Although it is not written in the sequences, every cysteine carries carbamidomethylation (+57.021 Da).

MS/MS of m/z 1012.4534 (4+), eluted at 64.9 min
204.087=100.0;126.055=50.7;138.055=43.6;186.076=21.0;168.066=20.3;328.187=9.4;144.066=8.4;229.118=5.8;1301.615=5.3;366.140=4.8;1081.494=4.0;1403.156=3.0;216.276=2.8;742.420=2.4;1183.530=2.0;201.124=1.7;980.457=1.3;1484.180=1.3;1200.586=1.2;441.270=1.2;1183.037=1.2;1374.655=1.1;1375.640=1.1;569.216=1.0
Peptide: DLVIPGWN(HexNAc5Hex3Fuc1)SSYHCQPQITQR (0.90)
Elemental formula: C169H264N36O76S; Theoretical neutral mass: 4045.7621 Da; Matched intensity: 78%; Cleavages seen: 4 of 19; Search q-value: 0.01; Taxon: Mus musculus
Assignments:
HexNAc fragment oxonium 138.06
HexNAc fragment oxonium 144.07
HexNAc-2H2O oxonium 168.07
HexNAc-H2O oxonium 186.08
a2 201.12
HexNAc oxonium 204.09
b2 229.12
b3 328.19
HexHexNAc oxonium 366.14
b4 441.27
y6 742.42
Y1++ 1301.62
Y1+Fuc++ 1374.66
Y2++ 1403.16
Y3++ 1484.18

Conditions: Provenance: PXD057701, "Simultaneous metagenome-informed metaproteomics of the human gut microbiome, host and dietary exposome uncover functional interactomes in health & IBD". The study's record names Homo sapiens and Mus musculus. Proteolysis: trypsin. Precursors were fragmented using HCD.